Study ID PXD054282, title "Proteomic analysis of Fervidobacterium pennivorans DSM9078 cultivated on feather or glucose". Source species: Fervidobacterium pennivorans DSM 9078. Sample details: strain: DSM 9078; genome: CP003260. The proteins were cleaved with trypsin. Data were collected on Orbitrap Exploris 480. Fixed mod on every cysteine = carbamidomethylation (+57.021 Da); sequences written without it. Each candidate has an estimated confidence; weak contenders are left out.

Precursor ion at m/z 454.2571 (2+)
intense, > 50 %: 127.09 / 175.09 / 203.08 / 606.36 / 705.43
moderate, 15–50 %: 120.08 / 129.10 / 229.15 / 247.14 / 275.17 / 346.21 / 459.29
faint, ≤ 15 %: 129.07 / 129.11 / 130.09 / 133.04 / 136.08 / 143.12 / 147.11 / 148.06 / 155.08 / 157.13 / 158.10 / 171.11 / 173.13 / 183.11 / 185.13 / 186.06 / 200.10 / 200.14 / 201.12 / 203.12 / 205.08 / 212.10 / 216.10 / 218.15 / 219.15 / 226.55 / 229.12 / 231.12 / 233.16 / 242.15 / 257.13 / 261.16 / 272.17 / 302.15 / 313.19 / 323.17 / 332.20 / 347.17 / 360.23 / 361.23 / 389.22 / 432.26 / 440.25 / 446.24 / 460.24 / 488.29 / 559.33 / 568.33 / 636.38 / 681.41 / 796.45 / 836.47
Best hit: AMVFLAGAK
Assignment confidence: 0.99
Alternatives: -
Modified residues: none
Matched intensity: 67%
Bonds covered: 8 of 8
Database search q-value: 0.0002
Protein: Phosphotransacetylase (Ferpe_0345, H9UAE3)
Residues: 252-260
Taxon: Fervidobacterium pennivorans
Precursor neutral mass: 906.500 Da
Explained peaks: 147.11 [y1]; 218.15 [y2]; 275.17 [y3]; 346.21 [y4]; 459.29 [y5]; 606.36 [y6]; 705.43 [y7]; 836.47 [y8]; 203.08 [b2]; 302.15 [b3]; 129.10 [y1-H2O]; 130.09 [y1-NH3]; 200.14 [y2-H2O]; 201.12 [y2-NH3]; 175.09 [a2]; 129.07 [int(AG)]; 157.13 [int(LA-CO)]; 185.13 [int(LA)]; 200.10 [int(AGA)]; 203.12 [int(MV-CO)]; 219.15 [int(VF-CO)]; 231.12 [int(MV)]; 233.16 [int(FL-CO)]; 242.15 [int(LAG)]; 247.14 [int(VF)]; 261.16 [int(FL)]; 313.19 [int(LAGA)]; 332.20 [int(FLA)]; 389.22 [int(FLAG)]; 120.08 [immonium F]